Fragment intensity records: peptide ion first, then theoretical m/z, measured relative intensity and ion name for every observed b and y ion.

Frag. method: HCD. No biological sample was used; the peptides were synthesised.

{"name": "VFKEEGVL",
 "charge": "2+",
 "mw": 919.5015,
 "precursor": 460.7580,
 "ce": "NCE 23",
 "masses": [132.102,231.170,247.144,288.192,345.676,375.239,395.211,411.224,417.234,504.282,546.277,633.324,674.372,690.346,789.414,821.440],
 "heights": [78.0,6.0,25.0,2.0,3.0,2.0,16.0,2.0,1.0,2.0,2.0,8.0,90.0,38.0,100.0,54.0],
 "assignment": ["y1","y2","b2","y3","b6^2","b3","b7^2","y7^2","y4","b4","y5","b5","y6","b6","b7","y7"]}

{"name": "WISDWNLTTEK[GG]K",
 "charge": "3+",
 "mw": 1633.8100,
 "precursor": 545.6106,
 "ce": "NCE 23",
 "masses": [147.113,195.129,300.171,310.174,360.698,389.251,417.240,474.261,502.230,518.293,567.301,619.341,624.815,668.331,688.309,720.389,724.873,744.859,802.352,833.473,915.436,947.516],
 "heights": [6.0,4.0,27.0,10.0,16.0,12.0,11.0,7.0,5.0,17.0,10.0,85.0,4.0,80.0,5.0,100.0,23.0,4.0,53.0,15.0,15.0,4.0],
 "assignment": ["y1","y2^2","b2","y4^2","y5^2","y2","y6^2","y7^2","b4","y3","y8^2","y4","y9^2","y10^2","b5","y5","y11^2","b11^2","b6","y6","b7","y7"]}

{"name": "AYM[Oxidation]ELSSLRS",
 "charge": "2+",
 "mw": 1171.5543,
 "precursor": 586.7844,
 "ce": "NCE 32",
 "masses": [235.108,262.151,375.235,382.143,462.267,469.734,511.186,549.299,551.266,624.270,662.383,791.426,938.461],
 "heights": [21.0,7.0,7.0,18.0,23.0,17.0,14.0,98.0,6.0,3.0,63.0,100.0,51.0],
 "assignment": ["b2","y2","y3","b3","y4","y8^2","b4","y5","y9^2","b5","y6","y7","y8"]}

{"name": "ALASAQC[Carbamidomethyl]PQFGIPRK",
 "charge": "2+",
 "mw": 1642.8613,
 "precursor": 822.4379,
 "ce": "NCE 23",
 "masses": [147.113,185.128,256.166,343.198,400.267,414.235,513.351,542.293,570.372,615.824,651.343,694.859,702.324,717.441,730.377,749.385,786.919,927.435,942.552,1074.504,1102.583,1131.525,1230.641,1244.609,1301.678,1388.710],
 "heights": [4.0,13.0,12.0,11.0,100.0,13.0,7.0,17.0,21.0,8.0,17.0,55.0,32.0,13.0,64.0,7.0,6.0,9.0,88.0,12.0,53.0,7.0,27.0,42.0,19.0,11.0],
 "assignment": ["y1","b2","b3","b4","y3","b5","y4","b6","y5","y10^2","y11^2","y12^2","b7","y6","y13^2","b14^2","y14^2","b9","y8","b10","y9","b11","y10","b12","y11","y12"]}